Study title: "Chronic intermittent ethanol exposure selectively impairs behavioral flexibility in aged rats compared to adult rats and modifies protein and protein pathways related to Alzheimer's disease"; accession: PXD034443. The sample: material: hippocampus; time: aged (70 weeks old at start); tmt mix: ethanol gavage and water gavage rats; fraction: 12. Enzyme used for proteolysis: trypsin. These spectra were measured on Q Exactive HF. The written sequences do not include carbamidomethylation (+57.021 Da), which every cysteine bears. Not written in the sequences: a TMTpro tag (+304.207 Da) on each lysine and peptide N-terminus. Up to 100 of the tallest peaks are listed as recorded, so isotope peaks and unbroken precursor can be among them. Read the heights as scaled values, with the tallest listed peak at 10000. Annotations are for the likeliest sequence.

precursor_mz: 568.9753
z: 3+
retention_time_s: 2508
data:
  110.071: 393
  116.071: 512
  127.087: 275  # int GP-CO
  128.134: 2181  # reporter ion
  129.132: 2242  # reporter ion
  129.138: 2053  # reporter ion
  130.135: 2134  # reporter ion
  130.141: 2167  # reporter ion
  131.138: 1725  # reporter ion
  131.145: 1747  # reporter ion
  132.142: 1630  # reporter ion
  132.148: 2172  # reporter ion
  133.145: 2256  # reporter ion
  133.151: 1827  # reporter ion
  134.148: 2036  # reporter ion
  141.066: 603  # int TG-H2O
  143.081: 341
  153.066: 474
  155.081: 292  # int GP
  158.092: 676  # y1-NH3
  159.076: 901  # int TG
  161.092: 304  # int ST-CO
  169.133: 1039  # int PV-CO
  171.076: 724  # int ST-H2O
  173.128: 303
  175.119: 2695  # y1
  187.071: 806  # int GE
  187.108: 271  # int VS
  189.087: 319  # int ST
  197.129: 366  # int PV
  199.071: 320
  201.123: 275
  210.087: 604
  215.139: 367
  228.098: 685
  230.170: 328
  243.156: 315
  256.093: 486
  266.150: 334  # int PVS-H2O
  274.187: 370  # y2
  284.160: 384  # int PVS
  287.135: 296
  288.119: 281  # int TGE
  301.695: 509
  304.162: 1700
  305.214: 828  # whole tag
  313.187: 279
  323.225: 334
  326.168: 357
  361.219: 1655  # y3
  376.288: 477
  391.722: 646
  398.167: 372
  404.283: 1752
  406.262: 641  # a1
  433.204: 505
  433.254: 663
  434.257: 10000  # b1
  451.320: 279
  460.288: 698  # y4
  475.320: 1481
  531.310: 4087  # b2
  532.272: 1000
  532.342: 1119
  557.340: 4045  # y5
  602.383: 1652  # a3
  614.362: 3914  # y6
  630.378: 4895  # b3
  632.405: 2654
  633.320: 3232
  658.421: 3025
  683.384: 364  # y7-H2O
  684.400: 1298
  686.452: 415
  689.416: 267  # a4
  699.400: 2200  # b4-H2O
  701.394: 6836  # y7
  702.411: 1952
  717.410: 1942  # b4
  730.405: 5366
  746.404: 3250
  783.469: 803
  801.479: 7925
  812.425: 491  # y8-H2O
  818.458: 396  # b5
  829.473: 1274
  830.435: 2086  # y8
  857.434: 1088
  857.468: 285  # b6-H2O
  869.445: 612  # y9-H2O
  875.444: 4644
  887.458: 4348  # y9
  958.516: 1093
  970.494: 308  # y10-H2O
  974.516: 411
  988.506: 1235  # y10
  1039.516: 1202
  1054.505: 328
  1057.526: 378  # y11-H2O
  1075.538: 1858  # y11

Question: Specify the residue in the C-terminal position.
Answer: The residue is arginine (R).

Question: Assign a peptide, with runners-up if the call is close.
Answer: EPVSTGESGPVSVR
Chance of being right: 99%

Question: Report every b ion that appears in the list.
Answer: b1, b2, b3, b4 and b5.